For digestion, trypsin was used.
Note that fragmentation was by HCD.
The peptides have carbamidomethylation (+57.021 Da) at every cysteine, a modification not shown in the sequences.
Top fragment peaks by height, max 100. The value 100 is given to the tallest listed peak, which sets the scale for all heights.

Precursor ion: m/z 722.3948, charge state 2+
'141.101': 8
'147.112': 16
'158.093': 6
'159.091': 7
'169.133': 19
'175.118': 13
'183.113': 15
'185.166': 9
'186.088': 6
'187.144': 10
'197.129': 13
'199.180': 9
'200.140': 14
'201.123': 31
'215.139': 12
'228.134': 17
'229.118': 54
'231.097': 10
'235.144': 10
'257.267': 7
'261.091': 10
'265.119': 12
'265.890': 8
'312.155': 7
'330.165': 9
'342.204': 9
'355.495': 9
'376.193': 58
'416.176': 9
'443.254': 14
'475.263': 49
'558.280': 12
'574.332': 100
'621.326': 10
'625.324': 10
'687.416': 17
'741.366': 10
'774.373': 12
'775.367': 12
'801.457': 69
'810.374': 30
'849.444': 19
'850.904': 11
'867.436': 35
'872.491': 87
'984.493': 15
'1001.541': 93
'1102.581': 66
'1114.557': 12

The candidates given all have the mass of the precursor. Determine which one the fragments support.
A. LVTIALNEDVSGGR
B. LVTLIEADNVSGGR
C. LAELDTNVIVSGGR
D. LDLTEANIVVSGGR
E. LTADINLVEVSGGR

Option D.

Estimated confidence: almost certain, 99%
Peak annotations:
m/z 175.12: y1
m/z 376.19: y4
m/z 475.26: y5
m/z 574.33: y6
m/z 687.42: y7
m/z 801.46: y8
m/z 872.49: y9
m/z 1001.54: y10
m/z 1102.58: y11
m/z 229.12: b2
m/z 342.20: b3
m/z 443.25: b4
m/z 158.09: y1-17
m/z 984.49: y10-17
m/z 625.32: b6-18
m/z 201.12: a2
m/z 186.09: AN internal
m/z 187.14: LT-28 internal
m/z 197.13: LT-18 internal
m/z 200.14: NI-28 internal
m/z 215.14: LT internal
m/z 228.13: NI internal
m/z 231.10: TE internal
m/z 312.16: DLT-18 internal
m/z 330.17: DLT internal
m/z 416.18: TEAN internal